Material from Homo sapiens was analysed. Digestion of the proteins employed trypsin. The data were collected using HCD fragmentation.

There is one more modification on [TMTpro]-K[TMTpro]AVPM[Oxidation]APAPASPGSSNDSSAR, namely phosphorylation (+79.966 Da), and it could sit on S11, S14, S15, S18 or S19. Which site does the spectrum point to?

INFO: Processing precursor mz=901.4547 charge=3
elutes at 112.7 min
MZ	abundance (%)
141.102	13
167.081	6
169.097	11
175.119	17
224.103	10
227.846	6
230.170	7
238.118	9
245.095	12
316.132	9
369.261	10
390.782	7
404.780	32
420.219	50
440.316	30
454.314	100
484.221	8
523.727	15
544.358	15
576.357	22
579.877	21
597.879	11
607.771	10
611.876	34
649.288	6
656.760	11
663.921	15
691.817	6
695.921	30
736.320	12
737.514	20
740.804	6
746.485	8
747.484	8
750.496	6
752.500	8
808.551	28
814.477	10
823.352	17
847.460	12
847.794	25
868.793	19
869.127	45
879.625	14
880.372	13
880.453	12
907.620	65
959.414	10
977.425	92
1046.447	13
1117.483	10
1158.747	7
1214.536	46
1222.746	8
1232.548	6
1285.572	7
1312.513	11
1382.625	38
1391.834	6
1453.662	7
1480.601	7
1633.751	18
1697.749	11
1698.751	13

On the basis of y(8) at 823.352, y(9) at 880.372 and y(10) at 977.425, the site that fits is S11, not S14. Evidence: y(8) at 823.352, y(9) at 880.372 and y(10) at 977.425. Fits S11. Does not fit S15. Localization to S11 is in line with y(4) at 420.219, y(8) at 823.352 and y(10) at 977.425; localization to S18 is not. S11 is the modified position, so the peptide reads [TMTpro]-K[TMTpro]AVPM[Oxidation]APAPAS[Phospho]PGSSNDSSAR.

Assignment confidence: near certain, 99%
Peak annotations:
141.102  internal AP-28
169.097  internal AP
175.119  y(1)
245.095  internal PM[Oxidation]
316.132  internal PM[Oxidation]A
369.261  b(1)^2
404.780  b(2)^2
420.219  y(4)
454.314  b(3)^2
484.221  internal PM[Oxidation]APA
523.727  y(11)-98^2
576.357  b(5)^2
607.771  y(13)-98^2
611.876  b(6)^2
649.288  y(6)
656.760  y(13)^2
691.817  y(15)-98^2
695.921  b(8)^2
736.320  y(7)
737.514  b(1)
740.804  y(15)^2
808.551  b(2)
814.477  b(11)-98^2
823.352  y(8)
868.793  precursor-98^3
869.127  precursor-98^3 13C
879.625  a(3)
880.372  y(9)
907.620  b(3)
959.414  y(10)-18
977.425  y(10)
1046.447  y(11)-98
1117.483  y(12)-98
1158.747  b(6)-64
1214.536  y(13)-98
1222.746  b(6)
1285.572  y(14)-98
1312.513  y(13)
1382.625  y(15)-98
1453.662  y(16)-98
1480.601  y(15)
1697.749  y(18)-98
1698.751  y(18)-98 13C